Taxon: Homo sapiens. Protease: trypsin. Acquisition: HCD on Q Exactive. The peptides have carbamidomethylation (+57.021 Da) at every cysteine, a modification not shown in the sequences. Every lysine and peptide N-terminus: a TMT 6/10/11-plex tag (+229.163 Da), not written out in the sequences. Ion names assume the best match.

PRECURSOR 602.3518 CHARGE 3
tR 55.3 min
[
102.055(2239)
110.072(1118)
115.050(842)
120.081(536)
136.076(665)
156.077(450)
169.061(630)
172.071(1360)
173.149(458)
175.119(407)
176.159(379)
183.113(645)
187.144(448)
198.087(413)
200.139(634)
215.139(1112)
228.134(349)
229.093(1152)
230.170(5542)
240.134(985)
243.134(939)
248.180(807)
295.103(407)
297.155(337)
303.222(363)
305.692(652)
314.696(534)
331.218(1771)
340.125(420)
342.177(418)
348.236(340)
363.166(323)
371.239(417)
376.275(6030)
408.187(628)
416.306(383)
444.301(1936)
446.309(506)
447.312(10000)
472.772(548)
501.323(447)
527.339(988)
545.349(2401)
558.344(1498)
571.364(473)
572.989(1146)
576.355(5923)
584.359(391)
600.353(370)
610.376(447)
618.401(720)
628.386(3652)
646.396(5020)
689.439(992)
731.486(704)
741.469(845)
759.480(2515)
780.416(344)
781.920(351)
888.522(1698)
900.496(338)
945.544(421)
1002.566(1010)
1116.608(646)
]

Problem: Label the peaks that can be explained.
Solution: {"y1": 376.28, "y2": 447.31, "y3": 576.36, "y4": 689.44, "b1": 331.22, "b2": 444.30, "b3": 545.35, "b4": 646.40, "b5": 759.48, "b6": 888.52, "b7": 945.54, "b8": 1002.57, "b9": 1116.61, "y3-H2O": 558.34, "y7-NH3": 900.50, "b3-H2O": 527.34, "b4-H2O": 628.39, "b5-H2O": 741.47, "a1": 303.22, "a2": 416.31, "a4": 618.40, "a5": 731.49, "int GG": 115.05, "int GN": 172.07, "int LT-CO": 187.14, "int NL-CO": 200.14, "int LT": 215.14, "int NL": 228.13, "int GGN": 229.09, "int LE": 243.13, "int GGNL": 342.18, "imm E": 102.06, "cleaved tag": 230.17}

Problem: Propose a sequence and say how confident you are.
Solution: TLTTLEGGNLEAK - very strong

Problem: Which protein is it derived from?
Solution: Lipocalin-1 (LCN1, P31025), residues 58 to 70.

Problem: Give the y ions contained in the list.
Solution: y1, y2, y3 and y4.

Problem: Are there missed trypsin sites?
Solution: No.